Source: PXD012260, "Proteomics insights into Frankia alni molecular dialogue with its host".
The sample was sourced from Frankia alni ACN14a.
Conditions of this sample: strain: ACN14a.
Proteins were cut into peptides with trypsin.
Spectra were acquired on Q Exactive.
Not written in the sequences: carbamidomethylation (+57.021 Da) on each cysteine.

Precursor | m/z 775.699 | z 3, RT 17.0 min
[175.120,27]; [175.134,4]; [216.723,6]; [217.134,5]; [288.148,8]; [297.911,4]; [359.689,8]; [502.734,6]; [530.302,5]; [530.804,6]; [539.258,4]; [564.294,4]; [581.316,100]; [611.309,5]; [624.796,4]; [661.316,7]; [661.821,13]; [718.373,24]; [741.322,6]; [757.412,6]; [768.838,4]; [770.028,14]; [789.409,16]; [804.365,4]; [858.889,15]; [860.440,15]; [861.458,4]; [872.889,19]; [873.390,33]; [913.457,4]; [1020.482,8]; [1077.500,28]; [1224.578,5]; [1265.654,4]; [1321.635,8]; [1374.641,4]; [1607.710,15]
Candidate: RMPTKTECPFGCAAHPTAHR - confident
Mods: only the fixed ones
Explained intensity: 81%
Bond coverage: 11 of 19
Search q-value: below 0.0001
Protein: L-alanine:N-amidino-3-keto-scyllo-inosamine aminotransferase (FRAAL4640, Q0RGV4)
Taxon: Frankia alni
Ions assigned: y1 175.120 | y5 581.316 | y6 718.373 | y6++ 359.689 | y7 789.409 | y8 860.440 | y9 1020.482 | y10 1077.500 | y10++ 539.258 | y11 1224.578 | y12 1321.635 | y12++ 661.316 | y13++ 741.322 | b2 288.148 | b8++ 502.734 | b10++ 624.796 | b13++ 768.838 | b14 1607.710 | b14++ 804.365 | b15++ 872.889 | y5-NH3 564.294 | precursor-NH3+++ 770.028 | b15++ 13C 873.390